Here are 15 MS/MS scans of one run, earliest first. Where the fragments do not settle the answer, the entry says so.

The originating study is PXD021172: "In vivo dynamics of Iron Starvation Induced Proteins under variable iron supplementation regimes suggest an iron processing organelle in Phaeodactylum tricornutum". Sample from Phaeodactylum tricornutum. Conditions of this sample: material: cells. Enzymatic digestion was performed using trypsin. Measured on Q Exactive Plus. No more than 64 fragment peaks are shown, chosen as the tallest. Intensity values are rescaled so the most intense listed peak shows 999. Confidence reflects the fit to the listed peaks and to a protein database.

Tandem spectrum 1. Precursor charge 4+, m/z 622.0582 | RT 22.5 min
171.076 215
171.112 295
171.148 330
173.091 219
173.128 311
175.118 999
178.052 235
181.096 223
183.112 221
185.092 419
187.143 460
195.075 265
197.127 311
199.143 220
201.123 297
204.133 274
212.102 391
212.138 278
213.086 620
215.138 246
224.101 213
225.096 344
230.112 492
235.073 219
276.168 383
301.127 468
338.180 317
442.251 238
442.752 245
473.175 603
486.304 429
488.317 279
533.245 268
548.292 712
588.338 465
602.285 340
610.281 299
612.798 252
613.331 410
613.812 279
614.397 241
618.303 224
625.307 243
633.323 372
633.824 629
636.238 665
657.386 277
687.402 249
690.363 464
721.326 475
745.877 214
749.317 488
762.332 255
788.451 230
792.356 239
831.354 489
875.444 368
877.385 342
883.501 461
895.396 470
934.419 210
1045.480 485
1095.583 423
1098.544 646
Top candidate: YHD[+57.0215]YLQTQIGNPDGPDKPNKK [likely] / [+57.0215]-YHDYLQTQIGNPDGPDKPNKK [long shot]
Interpreted peaks (best match):
- y7 3+, 276.168
- b2, 301.127
- y8 2+, 442.251
- y8 2+ isotope, 442.752
- b3, 473.175
- y4, 486.304
- y10 2+, 548.292
- b9 2+, 610.281
- y5, 614.397
- y12-NH3 2+, 625.307
- y12 2+, 633.824
- b4, 636.238
- y13 2+, 690.363
- a5, 721.326
- y14-NH3 2+, 745.877
- b5, 749.317
- b6, 877.385
- y8, 883.501
- y10, 1095.583

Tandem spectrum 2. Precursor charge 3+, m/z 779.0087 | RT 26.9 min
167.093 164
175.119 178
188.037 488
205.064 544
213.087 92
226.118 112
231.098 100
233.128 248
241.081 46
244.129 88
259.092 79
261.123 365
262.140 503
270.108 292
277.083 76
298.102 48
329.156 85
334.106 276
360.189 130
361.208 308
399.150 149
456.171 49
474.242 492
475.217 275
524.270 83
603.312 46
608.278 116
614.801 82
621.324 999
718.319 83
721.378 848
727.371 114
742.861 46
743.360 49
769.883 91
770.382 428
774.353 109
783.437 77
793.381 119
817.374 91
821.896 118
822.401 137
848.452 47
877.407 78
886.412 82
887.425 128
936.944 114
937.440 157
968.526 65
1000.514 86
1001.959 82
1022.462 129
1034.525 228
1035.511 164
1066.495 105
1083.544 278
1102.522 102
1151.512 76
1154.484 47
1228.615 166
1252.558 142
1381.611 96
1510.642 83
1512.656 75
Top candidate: GM[+15.9949]EETEGTNAAH[+57.0215]GEAGVPYVDK [likely] / GM[+15.9949]EETEGTNAAHGE[+57.0215]AGVPYVDK [long shot]
Interpreted peaks (best match):
- b2, 205.064
- y2-H2O, 244.129
- y2, 262.140
- b3-CH4SO, 270.108
- b3, 334.106
- int(VPY), 360.189
- y3, 361.208
- b4-CH4SO, 399.150
- int(PYVD), 475.217
- y4, 524.270
- y5-H2O, 603.312
- y11 2+, 614.801
- y5, 621.324
- y14 2+, 742.861
- y14 2+ isotope, 743.360
- y15 2+, 793.381
- y16 2+, 821.896
- y16 2+ isotope, 822.401
- y8, 848.452
- y17-H2O 2+, 877.407
- y17 2+, 886.412
- y18 2+, 936.944
- y18 2+ isotope, 937.440
- y10, 1034.525

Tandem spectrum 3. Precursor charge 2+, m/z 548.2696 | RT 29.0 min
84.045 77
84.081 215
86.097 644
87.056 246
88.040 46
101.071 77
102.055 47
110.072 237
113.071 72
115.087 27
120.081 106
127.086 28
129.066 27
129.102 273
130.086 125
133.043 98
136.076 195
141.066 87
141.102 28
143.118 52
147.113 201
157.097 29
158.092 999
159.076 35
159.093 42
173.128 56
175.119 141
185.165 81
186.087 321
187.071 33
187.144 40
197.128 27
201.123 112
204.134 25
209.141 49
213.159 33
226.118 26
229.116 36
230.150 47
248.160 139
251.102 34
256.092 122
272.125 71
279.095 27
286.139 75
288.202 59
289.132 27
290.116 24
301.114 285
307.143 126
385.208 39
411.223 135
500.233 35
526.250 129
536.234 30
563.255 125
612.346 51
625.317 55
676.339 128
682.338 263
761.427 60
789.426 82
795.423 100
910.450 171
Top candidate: [+57.0215]-GADLGVDYTK [likely]
Interpreted peaks:
- imm. K-NH3, 84.081
- imm. L/I, 86.097
- a1, 87.056
- imm. D, 88.040
- y1-H2O, 129.102
- y1-NH3, 130.086
- imm. Y, 136.076
- y1, 147.113
- int(GV), 157.097
- a2, 158.092
- int(AD-CO), 159.076
- a2 isotope, 159.093
- b2, 186.087
- int(AD), 187.071
- int(DL-CO), 201.123
- int(DL), 229.116
- y2-H2O, 230.150
- y2, 248.160
- int(DY-CO), 251.102
- int(GVD), 272.125
- int(DY), 279.095
- int(DLG), 286.139
- b3, 301.114
- int(DLGV), 385.208
- y3, 411.223
- y4, 526.250
- y5, 625.317
- y6, 682.338
- y7, 795.423
- y8, 910.450

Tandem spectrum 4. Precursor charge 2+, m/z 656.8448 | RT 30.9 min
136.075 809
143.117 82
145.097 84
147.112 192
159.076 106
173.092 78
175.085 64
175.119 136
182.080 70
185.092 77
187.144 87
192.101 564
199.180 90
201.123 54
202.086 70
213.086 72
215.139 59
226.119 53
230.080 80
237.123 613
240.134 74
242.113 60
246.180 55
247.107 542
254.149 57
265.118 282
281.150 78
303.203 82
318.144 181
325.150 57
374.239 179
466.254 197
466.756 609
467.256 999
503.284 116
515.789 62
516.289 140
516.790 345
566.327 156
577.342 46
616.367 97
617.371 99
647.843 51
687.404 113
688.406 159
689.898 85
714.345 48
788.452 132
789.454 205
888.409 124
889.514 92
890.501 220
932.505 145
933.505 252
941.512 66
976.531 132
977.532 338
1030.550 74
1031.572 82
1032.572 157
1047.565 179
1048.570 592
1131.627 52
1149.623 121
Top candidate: YTASTTALEAGVK selected as M+1 [near certain]
Source protein: Flavodoxin-like domain-containing protein (PTTT1_LOCUS35102, A0A8J9X989)
Position in protein: 28-40
Interpreted peaks:
- imm. Y, 136.075
- y1, 147.112
- a2, 237.123
- y2, 246.180
- b2-H2O, 247.107
- b2, 265.118
- y3, 303.203
- b3-H2O, 318.144
- y4, 374.239
- y5, 503.284
- y6, 616.367
- y6 isotope, 617.371
- y7, 687.404
- y7 isotope, 688.406
- y8, 788.452
- y8 isotope, 789.454
- y10, 976.531
- y10 isotope, 977.532
- y11-NH3, 1030.550
- y11, 1047.565
- y11 isotope, 1048.570

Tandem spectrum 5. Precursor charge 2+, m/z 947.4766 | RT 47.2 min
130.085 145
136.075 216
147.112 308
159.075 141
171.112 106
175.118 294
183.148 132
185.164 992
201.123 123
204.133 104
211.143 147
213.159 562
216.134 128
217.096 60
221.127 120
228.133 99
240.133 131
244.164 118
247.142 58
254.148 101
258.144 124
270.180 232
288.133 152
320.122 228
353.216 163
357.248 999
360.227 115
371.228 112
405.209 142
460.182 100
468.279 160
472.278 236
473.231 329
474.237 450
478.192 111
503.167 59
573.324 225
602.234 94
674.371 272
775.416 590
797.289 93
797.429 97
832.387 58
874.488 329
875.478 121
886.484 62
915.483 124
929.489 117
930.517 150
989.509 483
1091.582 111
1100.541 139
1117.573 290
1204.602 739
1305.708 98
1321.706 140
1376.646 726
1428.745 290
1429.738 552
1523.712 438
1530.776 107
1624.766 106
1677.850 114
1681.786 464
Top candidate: IVGTFD[+57.0215]SQDVTTTDPIK [very likely]
Source protein: Uncharacterized protein (PTTT1_LOCUS23007, A0A8J9S702)
Position in protein: 38-54
Interpreted peaks:
- y1-NH3, 130.085
- y1, 147.112
- int(GT), 159.075
- int(PI-CO), 183.148
- a2, 185.164
- int(VT), 201.123
- int(PI), 211.143
- b2, 213.159
- int(VGT-H2O), 240.133
- int(VGT), 258.144
- b3, 270.180
- int(FD[+57.0215]), 320.122
- b4-H2O, 353.216
- y3, 357.248
- b4, 371.228
- int(VGTF), 405.209
- y4, 472.278
- int(GTFD[+57.0215]), 478.192
- y5, 573.324
- y6, 674.371
- y7, 775.416
- y15-H2O 2+, 832.387
- y8, 874.488
- y9, 989.509
- y10-NH3, 1100.541
- y10, 1117.573
- y11, 1204.602
- y12, 1376.646
- y13, 1523.712
- y14, 1624.766
- y15, 1681.786

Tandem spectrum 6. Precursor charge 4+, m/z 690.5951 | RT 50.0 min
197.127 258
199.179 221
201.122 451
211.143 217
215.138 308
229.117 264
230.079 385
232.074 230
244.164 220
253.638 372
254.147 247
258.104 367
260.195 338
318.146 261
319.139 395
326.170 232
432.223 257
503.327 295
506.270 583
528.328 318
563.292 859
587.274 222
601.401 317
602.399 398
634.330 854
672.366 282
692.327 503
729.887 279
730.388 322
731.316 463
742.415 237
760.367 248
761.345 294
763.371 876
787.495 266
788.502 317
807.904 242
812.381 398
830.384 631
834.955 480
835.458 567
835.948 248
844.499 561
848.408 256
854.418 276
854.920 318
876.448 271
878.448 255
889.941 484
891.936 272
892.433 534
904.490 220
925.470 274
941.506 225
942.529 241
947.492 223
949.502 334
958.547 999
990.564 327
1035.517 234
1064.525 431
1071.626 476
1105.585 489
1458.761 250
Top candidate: DAAWTANVNM[+15.9949]PIDGTNINGANVSIKR selected as M+1 [likely] / DAAW[+15.9949]TANVNMPIDGTNINGANVSIKR selected as M+1 [long shot]
Interpreted peaks (best match):
- b3, 258.104
- y4, 503.327
- y5, 602.399
- y13 2+, 672.366
- y14 2+, 729.887
- y14 2+ isotope, 730.388
- y16 2+, 834.955
- y16 2+ isotope, 835.458
- y8, 844.499
- y9-NH3, 941.506
- y9, 958.547
- y10, 1071.626
- y14, 1458.761

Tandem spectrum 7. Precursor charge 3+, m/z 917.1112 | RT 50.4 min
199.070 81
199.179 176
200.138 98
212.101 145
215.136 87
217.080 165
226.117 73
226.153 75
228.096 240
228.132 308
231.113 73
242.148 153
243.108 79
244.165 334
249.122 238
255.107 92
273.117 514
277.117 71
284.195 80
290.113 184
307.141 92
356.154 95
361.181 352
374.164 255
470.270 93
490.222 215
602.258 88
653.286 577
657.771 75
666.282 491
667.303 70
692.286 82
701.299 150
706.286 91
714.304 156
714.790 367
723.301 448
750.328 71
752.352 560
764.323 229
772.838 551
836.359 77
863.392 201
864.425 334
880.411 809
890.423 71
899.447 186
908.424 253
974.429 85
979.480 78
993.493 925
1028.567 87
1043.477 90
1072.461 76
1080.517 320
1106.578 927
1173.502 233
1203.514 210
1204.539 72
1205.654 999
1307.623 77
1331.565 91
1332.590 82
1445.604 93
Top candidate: [+57.0215]-SQTFSTHQDNQNVVLIQVYEGER [toss-up]
Interpreted peaks:
- int(QV-CO), 200.138
- int(QV), 228.132
- int(TF-H2O), 231.113
- int(IQ), 242.148
- int(NQ), 243.108
- int(TF), 249.122
- b2-H2O, 255.107
- b2, 273.117
- b3-H2O, 356.154
- y3, 361.181
- b3, 374.164
- y4, 490.222
- b10 2+, 602.258
- y5, 653.286
- b11-NH3 2+, 657.771
- b11 2+, 666.282
- b6-NH3, 692.286
- b12-H2O 2+, 714.304
- b12-NH3 2+, 714.790
- b12 2+, 723.301
- y6, 752.352
- b13-NH3 2+, 764.323
- b13 2+, 772.838
- y7-NH3, 863.392
- y7, 880.411
- b8, 974.429
- y8, 993.493
- y9, 1106.578
- y10, 1205.654
- b11, 1331.565
- b12, 1445.604

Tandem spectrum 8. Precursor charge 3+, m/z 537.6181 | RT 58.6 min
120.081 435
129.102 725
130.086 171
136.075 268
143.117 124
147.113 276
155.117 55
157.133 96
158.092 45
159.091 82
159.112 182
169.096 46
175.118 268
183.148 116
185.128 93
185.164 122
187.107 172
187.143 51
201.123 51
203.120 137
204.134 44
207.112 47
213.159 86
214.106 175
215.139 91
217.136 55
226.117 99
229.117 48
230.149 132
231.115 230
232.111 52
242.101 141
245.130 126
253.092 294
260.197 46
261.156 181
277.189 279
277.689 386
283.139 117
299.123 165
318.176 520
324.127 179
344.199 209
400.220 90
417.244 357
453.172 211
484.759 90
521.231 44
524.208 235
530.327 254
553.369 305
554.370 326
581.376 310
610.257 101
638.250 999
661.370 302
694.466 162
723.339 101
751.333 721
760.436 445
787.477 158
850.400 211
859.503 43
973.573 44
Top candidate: DHAEANIVVMLVGNK selected as M+1 [near certain]
Source protein: Uncharacterized protein (PTTT1_LOCUS17325, A0A8J9X3R6)
Position in protein: 112-126
Interpreted peaks:
- y1-H2O, 129.102
- y1-NH3, 130.086
- y1, 147.113
- int(IV-CO), 185.164
- int(VM-CO), 203.120
- int(IV), 213.159
- int(ML-CO), 217.136
- int(VM), 231.115
- int(ML), 245.130
- b2, 253.092
- y2, 261.156
- y3, 318.176
- b3, 324.127
- int(VML), 344.199
- y4-NH3, 400.220
- y4, 417.244
- b4, 453.172
- b5, 524.208
- y5, 530.327
- a6, 610.257
- b6, 638.250
- y6, 661.370
- a7, 723.339
- b7, 751.333
- y7, 760.436
- b8, 850.400
- y8, 859.503

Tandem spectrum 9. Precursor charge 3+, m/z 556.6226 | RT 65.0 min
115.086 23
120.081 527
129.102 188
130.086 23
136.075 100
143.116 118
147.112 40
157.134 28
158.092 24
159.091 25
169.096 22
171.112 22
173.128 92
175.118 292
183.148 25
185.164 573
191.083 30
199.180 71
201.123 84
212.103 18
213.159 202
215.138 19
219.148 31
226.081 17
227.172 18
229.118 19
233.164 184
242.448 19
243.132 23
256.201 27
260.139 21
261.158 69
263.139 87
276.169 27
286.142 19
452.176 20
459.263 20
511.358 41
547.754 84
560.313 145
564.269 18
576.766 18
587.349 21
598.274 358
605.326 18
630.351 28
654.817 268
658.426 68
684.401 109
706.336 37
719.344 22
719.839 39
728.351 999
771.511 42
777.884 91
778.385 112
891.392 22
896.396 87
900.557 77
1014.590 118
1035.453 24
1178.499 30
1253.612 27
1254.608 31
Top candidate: LVFITWNPDTANVR and a sodium ion in place of a proton (+21.982 Da), position not fixed by the fragments [very likely]
Source protein: ADF-H domain-containing protein (PTTT1_LOCUS20710, A0A8J9S638)
Position in protein: 65-78
Interpreted peaks:
- imm. F, 120.081
- y1-NH3, 158.092
- imm. W, 159.091
- y1, 175.118
- a2, 185.164
- int(NP), 212.103
- b2, 213.159
- int(IT), 215.138
- int(FI-CO), 233.164
- int(FI), 261.158
- y4, 459.263
- y9 2+, 547.754
- y5, 560.313
- y10 2+, 598.274
- y11 2+, 654.817
- y12-H2O 2+, 719.344
- y12-NH3 2+, 719.839
- y12 2+, 728.351
- y13 2+, 777.884
- y13 2+ isotope, 778.385
- y8-NH3, 891.392

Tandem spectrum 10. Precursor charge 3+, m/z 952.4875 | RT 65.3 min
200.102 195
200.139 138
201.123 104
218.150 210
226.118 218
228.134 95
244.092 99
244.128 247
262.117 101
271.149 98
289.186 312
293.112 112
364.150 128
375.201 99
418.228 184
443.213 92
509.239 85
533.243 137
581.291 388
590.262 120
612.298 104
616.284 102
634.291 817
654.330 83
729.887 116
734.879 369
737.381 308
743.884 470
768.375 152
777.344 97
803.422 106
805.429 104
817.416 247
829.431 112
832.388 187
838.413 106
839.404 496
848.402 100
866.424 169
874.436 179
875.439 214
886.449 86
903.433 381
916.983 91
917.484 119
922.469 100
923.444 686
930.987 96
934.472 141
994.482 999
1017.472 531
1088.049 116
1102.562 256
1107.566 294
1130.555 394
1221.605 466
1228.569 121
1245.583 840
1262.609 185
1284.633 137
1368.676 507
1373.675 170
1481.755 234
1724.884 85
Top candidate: NRDFTPTANIDKLFNIAGEGVYEAAK selected as M+1 [near certain]
Source protein: Large ribosomal subunit protein uL15/eL18 domain-containing protein (PTTT1_LOCUS5168, A0A8J9WZ82)
Position in protein: 66-91
Interpreted peaks:
- y2-H2O, 200.139
- y2-NH3, 201.123
- y2, 218.150
- int(NI), 228.134
- int(GEG), 244.092
- int(DK), 244.128
- int(FN), 262.117
- b2, 271.149
- y3, 289.186
- int(YE), 293.112
- int(DFT), 364.150
- int(LFN), 375.201
- y4, 418.228
- b8-H2O 2+, 443.213
- b9 2+, 509.239
- b4, 533.243
- y5, 581.291
- int(PTANID), 612.298
- b5-H2O, 616.284
- b5, 634.291
- b13-H2O 2+, 734.879
- y7, 737.381
- b13 2+, 743.884
- y15 2+, 805.429
- b14 2+, 817.416
- b7, 832.388
- y8, 866.424
- b15 2+, 874.436
- a8, 875.439
- b8, 903.433
- b16-NH3 2+, 922.469
- y9, 923.444
- b16 2+, 930.987
- y10, 994.482
- b9, 1017.472
- b20 2+, 1088.049
- y21-NH3 2+, 1102.562
- y11, 1107.566
- b10, 1130.555
- y12, 1221.605
- b11, 1245.583
- y13, 1368.676
- b12, 1373.675
- y14, 1481.755
- y16, 1724.884

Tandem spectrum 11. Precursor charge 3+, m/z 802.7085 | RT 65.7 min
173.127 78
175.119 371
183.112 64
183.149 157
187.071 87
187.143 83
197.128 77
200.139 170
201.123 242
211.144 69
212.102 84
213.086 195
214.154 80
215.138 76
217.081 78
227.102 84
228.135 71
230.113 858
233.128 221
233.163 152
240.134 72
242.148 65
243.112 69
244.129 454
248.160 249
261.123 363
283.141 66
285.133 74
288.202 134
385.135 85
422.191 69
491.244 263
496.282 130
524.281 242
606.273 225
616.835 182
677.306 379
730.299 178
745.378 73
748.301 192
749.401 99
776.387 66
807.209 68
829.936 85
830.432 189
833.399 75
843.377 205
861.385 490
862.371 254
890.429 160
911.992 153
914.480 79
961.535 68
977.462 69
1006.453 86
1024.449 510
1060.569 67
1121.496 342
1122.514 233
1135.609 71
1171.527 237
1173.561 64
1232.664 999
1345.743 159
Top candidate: HFNDFSLYFLGSSNVADGADTK selected as M+1 [near certain]
Source protein: Lactoylglutathione lyase (GLXI, B7G085)
Position in protein: 192-213
Interpreted peaks:
- y2, 248.160
- b2, 285.133
- b7-H2O 2+, 422.191
- y5, 491.244
- y6, 606.273
- y7, 677.306
- b6-H2O, 730.299
- b6, 748.301
- y8, 776.387
- b7-H2O, 843.377
- b7, 861.385
- y9, 890.429
- y10, 977.462
- b8-H2O, 1006.453
- b8, 1024.449
- y12, 1121.496
- b9, 1171.527

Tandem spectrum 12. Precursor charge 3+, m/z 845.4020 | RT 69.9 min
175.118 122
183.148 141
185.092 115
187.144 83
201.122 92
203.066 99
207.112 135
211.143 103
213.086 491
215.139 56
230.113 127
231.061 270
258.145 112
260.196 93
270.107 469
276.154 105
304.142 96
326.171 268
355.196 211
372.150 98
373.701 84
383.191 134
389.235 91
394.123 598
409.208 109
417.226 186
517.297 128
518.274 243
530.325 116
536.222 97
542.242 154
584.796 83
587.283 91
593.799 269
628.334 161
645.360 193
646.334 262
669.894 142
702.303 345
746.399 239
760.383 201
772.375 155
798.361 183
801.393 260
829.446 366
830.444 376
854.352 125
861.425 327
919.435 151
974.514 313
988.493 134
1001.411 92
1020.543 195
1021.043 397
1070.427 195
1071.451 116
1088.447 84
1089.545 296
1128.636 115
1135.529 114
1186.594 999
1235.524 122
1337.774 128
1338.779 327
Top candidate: M[+15.9949]RLTQGC[+47.9847]FSFLPDLTDQQIEK [very likely]
Source protein: Multifunctional fusion protein (rbcS, Q9TK51)
Position in protein: 1-21
Interpreted peaks:
- y2-H2O, 258.145
- y2, 276.154
- b2, 304.142
- int(LPD), 326.171
- int(DQQ), 372.150
- y3, 389.235
- b3, 417.226
- y4, 517.297
- b4, 518.274
- b9-NH3 2+, 536.222
- int(PDLTD), 542.242
- y10-H2O 2+, 584.796
- y10 2+, 593.799
- y5, 645.360
- b5, 646.334
- y6, 760.383
- b7, 854.352
- y7, 861.425
- y8, 974.514
- b8, 1001.411
- b9-H2O, 1070.427
- b9, 1088.447
- y9, 1089.545
- y10, 1186.594
- b10, 1235.524

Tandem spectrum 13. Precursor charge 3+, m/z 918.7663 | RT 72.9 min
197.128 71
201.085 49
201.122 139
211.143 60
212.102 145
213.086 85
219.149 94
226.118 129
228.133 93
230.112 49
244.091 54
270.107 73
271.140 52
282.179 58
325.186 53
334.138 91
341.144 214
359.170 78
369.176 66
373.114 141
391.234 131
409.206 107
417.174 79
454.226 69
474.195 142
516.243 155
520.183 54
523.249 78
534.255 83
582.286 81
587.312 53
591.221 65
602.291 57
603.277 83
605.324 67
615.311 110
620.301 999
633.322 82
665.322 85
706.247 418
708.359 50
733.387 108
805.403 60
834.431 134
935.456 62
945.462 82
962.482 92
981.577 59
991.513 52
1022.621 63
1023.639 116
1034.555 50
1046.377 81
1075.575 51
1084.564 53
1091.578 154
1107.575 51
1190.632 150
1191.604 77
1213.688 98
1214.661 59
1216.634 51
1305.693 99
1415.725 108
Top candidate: VFGETVPDC[+57.0215]FADPQDLQTIPNFDK selected as M+1 [very likely]
Source protein: Isochorismatase-like domain-containing protein (PTTT1_LOCUS13558, A0A8J9T9B2)
Position in protein: 70-93
Interpreted peaks:
- a2, 219.149
- int(IPN), 325.186
- int(FGE), 334.138
- int(DPQ), 341.144
- int(PNF), 359.170
- int(PDC[+57.0215]), 373.114
- y3, 409.206
- int(PQDL), 454.226
- int(PNFD), 474.195
- b5-H2O, 516.243
- int(PDC[+57.0215]F), 520.183
- y4, 523.249
- b5, 534.255
- int(PQDLQ), 582.286
- int(PDC[+57.0215]FA), 591.221
- y5-H2O, 602.291
- y5-NH3, 603.277
- a6, 605.324
- b6-H2O, 615.311
- y5, 620.301
- b6, 633.322
- int(PDC[+57.0215]FAD), 706.247
- y12 2+, 708.359
- y6, 733.387
- y7, 834.431
- y8-NH3, 945.462
- y8, 962.482
- y9, 1075.575
- y12, 1415.725

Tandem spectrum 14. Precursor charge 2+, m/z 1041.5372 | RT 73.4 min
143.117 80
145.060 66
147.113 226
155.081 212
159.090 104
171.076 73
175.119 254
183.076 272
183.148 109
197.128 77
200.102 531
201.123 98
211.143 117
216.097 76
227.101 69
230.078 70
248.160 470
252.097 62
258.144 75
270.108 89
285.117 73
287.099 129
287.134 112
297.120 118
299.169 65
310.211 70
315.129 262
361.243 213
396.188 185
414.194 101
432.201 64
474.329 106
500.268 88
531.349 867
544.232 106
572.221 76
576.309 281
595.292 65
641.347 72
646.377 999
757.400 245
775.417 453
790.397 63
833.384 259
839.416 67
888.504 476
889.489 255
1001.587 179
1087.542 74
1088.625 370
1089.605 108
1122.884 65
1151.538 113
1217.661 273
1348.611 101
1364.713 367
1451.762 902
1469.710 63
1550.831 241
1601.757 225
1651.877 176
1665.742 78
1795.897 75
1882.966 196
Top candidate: AQSGSTVSFESLLEN[+0.9840]GLITK [near certain]
Source protein: Large ribosomal subunit protein uL15/eL18 domain-containing protein (PTTT1_LOCUS48190, A0A8J9X6P0)
Position in protein: 91-110
Interpreted peaks:
- int(SG), 145.060
- y1, 147.113
- b2-NH3, 183.076
- b2, 200.102
- int(TV), 201.123
- int(QS), 216.097
- y2, 248.160
- b3-NH3, 270.108
- b3, 287.134
- y3, 361.243
- y4, 474.329
- y5, 531.349
- y6, 646.377
- y7-H2O, 757.400
- y7, 775.417
- y8, 888.504
- y9, 1001.587
- y10, 1088.625
- y11, 1217.661
- y13, 1451.762
- y14, 1550.831
- y15, 1651.877
- y18, 1882.966

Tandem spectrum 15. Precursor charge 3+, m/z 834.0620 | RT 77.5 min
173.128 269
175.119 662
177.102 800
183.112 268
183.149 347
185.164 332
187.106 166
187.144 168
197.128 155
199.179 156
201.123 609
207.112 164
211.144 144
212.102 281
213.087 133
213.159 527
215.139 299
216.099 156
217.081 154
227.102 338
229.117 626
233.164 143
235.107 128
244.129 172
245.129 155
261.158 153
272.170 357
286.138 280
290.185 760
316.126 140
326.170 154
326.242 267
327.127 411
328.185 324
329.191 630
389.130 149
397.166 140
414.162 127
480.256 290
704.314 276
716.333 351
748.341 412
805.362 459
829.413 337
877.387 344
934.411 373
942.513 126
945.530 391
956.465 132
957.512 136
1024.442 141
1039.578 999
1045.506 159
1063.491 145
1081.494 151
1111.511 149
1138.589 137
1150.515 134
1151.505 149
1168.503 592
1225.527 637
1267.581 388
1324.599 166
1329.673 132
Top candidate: IDVFSIDTGDIVGSFE[+57.0215]TC[+57.0215]NTPR [long shot]
Interpreted peaks:
- y1, 175.119
- a2, 201.123
- b2, 229.117
- int(VGS), 244.129
- y2, 272.170
- int(GDI), 286.138
- b3, 328.185
- int(DTGD), 389.130
- y6, 748.341
- y14 2+, 805.362
- y7, 934.411
- b10, 1063.491
- y8, 1081.494
- y9-H2O, 1150.515
- y9, 1168.503
- y10, 1225.527
- y11, 1324.599